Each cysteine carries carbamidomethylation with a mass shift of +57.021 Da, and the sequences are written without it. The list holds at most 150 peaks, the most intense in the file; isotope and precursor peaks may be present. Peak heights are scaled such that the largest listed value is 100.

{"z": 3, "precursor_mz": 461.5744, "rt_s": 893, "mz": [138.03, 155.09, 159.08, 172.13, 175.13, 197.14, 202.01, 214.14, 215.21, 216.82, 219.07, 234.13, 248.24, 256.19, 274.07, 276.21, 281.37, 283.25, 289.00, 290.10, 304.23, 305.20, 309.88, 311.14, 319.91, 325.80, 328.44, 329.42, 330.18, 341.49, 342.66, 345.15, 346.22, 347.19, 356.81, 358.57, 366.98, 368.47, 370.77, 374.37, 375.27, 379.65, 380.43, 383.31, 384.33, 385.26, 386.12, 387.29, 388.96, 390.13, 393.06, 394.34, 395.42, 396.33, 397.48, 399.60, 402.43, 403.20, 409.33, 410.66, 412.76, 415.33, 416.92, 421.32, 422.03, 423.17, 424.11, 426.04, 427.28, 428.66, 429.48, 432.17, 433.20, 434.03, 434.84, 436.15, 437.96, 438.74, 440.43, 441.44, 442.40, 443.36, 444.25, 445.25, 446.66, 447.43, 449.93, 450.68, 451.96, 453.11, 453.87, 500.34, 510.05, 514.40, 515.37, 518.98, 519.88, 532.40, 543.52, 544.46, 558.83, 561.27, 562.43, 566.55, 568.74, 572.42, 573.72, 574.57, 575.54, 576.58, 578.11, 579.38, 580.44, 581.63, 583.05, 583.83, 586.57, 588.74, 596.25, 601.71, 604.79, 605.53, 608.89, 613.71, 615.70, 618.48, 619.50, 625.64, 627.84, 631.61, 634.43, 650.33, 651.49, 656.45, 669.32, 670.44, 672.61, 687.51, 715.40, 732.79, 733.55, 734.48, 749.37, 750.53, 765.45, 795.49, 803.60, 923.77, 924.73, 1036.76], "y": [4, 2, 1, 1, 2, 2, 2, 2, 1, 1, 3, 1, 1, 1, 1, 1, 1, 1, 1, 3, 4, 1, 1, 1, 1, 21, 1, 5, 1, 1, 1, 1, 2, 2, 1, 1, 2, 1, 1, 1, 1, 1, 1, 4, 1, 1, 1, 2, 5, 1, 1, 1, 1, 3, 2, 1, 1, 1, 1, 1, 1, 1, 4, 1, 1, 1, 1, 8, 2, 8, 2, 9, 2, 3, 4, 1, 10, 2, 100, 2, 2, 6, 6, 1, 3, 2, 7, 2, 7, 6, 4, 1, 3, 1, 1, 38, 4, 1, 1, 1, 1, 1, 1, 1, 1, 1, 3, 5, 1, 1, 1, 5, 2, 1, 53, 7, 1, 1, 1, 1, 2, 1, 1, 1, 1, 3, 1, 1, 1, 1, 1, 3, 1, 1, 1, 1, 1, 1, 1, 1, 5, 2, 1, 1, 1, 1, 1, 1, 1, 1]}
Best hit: AM[Oxidation]KIGTDAFKER - high, 99%
Modifications: oxidation on M2; Theoretical neutral mass: 1381.7024 Da; Mass error: -0.7 ppm; Share of listed intensity explained: 36%; Taxon: Bacillus subtilis; Stretches of unproven order: I4-G5, E11-R12
Peak identities: y2+ (304.23); y3+ (432.17); y4+ (579.38); y5+ (650.33); y5++ (325.80); y7++ (434.03); y9++ (518.98); y10++ (583.05); y11+++ (437.96); b2+ (219.07); b3+ (347.19); b6+ (618.48); b7+ (733.55); b4-NH3+ (443.36); y3+ 13C (433.20); y4+ 13C (580.44); b6+ 13C (619.50); y5+ 13C (651.49); b7+ 13C (734.48)

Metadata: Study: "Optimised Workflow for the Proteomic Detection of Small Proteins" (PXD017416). This sample is of Bacillus subtilis subsp. subtilis str. 168 origin. Recorded for this sample: strain: 168 trp+; material: cells (intracellular proteins); extract: Arg-C digest; method: LTQ Orbitrap Elite, CID. Fragmentation used: CID. MS2 resolution: low (0.5 m/z tolerance).